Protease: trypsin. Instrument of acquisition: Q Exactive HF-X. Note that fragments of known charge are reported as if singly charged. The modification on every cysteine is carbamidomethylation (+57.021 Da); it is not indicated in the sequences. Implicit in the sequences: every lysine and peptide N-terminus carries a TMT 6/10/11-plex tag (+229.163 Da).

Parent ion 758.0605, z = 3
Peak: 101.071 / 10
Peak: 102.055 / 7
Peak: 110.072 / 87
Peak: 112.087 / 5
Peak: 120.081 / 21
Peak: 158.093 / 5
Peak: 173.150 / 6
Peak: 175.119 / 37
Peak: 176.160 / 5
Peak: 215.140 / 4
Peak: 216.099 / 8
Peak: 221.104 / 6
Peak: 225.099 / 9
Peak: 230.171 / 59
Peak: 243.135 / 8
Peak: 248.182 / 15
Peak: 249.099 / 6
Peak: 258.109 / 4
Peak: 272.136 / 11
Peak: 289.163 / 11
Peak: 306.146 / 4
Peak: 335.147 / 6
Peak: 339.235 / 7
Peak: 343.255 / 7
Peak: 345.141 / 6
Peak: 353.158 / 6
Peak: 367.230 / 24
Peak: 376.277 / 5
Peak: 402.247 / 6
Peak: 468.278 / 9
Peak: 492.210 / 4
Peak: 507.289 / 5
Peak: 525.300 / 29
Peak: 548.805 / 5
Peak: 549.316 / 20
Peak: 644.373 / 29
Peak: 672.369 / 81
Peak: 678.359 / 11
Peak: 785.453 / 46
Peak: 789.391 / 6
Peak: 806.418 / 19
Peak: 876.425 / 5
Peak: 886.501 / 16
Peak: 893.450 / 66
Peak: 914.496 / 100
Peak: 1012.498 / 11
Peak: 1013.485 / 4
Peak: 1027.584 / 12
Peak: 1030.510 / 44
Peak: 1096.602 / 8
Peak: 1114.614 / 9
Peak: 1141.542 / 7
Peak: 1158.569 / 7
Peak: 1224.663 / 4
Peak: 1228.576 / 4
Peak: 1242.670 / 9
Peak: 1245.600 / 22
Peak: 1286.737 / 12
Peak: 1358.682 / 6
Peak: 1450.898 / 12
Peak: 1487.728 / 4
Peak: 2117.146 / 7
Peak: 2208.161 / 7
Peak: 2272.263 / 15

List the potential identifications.
HTGFLEISQHSQEFINR
Probability: 99%
Alternative assignments: none close

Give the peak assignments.
101.071 [immonium Q], 102.055 [immonium E], 110.072 [immonium H], 112.087 [immonium R-NH3], 120.081 [immonium F], 158.093 [y1-NH3], 175.119 [y1], 215.140 [int LE-CO], 216.099 [int SQ], 225.099 [int HS], 230.171 [intact tag], 243.135 [int LE], 258.109 [int QE], 272.136 [y2-NH3], 289.163 [y2], 306.146 [int TGF], 335.147 [int SQH-H2O], 339.235 [a1], 345.141 [int SQE], 353.158 [int SQH], 367.230 [b1], 402.247 [y3], 468.278 [b2], 492.210 [int SQEF], 507.289 [b3-H2O], 525.300 [b3], 548.805 [b8-H2O^2], 549.316 [y4], 644.373 [a4], 672.369 [b4], 678.359 [y5], 785.453 [b5], 789.391 [y6-NH3], 806.418 [y6], 876.425 [y7-NH3], 886.501 [a6], 893.450 [y7], 914.496 [b6], 1012.498 [y8-H2O], 1013.485 [y8-NH3], 1027.584 [b7], 1030.510 [y8], 1096.602 [b8-H2O], 1114.614 [b8], 1141.542 [y9-NH3], 1158.569 [y9], 1224.663 [b9-H2O], 1228.576 [y10-NH3], 1242.670 [b9], 1245.600 [y10], 1358.682 [y11], 1487.728 [y12]

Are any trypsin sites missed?
None.

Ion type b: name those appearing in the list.
b1, b2, b3, b4, b5, b6, b7, b8 and b9.

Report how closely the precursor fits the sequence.
Theoretical m/z = 758.0606, thus error = -0.1 ppm.